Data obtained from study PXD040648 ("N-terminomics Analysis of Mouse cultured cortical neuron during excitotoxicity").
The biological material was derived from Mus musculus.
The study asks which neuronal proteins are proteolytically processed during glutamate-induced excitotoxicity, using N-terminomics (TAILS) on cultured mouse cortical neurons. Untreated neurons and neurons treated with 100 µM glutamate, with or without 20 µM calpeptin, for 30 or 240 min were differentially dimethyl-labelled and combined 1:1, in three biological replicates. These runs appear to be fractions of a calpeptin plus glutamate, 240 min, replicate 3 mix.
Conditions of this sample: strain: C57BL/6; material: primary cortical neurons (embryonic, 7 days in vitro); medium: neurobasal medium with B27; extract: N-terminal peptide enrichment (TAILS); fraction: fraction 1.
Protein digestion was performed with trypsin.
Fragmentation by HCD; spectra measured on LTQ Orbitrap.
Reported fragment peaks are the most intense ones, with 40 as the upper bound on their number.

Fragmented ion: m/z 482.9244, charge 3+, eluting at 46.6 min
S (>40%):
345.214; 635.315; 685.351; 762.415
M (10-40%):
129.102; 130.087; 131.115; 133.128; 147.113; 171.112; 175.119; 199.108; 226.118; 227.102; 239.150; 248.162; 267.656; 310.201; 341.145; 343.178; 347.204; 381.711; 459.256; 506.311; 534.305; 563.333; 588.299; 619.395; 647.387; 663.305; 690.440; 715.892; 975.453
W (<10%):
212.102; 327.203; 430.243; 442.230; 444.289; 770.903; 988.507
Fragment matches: 129.10 (y1-H2O), 130.09 (y1-NH3), 147.11 (y1), 171.11 (internal PT-CO), 199.11 (internal PT), 212.10 (internal NP), 227.10 (internal PE), 248.16 (y2), 267.66 (b4 2+), 327.20 (y3-H2O), 341.15 (internal PEN), 343.18 (y6 2+), 345.21 (y3), 381.71 (b6 2+), 442.23 (y4-NH3), 459.26 (y4), 506.31 (a4), 534.31 (b4), 588.30 (y5), 619.40 (a5), 647.39 (b5), 685.35 (y6), 762.42 (b6), 988.51 (b8)
First choice: VR[Dimethyl]YSLDPENPTK
Probability correct: 0.65
Not ruled out: none
Measured neutral mass: 1445.751 Da